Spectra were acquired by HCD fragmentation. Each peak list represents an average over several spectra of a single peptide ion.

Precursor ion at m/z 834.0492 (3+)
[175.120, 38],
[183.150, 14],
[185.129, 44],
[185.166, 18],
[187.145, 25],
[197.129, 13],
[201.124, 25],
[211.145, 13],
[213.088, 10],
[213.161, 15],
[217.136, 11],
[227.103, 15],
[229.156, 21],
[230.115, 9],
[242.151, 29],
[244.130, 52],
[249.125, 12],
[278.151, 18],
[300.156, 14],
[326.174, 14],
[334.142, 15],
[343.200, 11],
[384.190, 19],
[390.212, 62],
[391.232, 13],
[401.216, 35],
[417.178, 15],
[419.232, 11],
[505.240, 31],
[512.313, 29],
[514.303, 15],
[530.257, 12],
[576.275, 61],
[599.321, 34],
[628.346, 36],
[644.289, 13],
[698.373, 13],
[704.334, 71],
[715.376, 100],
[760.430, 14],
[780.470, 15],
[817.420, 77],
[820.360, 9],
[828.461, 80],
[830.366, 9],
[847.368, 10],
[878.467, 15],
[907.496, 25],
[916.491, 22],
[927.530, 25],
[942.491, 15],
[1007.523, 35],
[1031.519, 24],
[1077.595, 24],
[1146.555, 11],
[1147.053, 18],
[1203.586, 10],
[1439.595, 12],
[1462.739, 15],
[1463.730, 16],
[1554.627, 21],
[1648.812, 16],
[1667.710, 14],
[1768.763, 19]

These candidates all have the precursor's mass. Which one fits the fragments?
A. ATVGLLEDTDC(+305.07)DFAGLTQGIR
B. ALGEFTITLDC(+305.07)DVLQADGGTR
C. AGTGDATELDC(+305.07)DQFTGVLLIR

ALGEFTITLDC(+305.07)DVLQADGGTR, candidate B. Matching the b and y ions to the spectrum gives 2 for A, 14 for B and 2 for C.

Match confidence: 99%
Annotated peaks: 175.120: y1; 185.129: b2; 242.151: b3; 300.156: int(LGE); 334.142: int(GEF); 390.212: y4; 505.240: y5; 576.275: y6; 704.334: y7; 817.420: y8; 916.491: y9; 1031.519: y10; 1439.595: y11; 1554.627: y12; 1667.710: y13; 1768.763: y14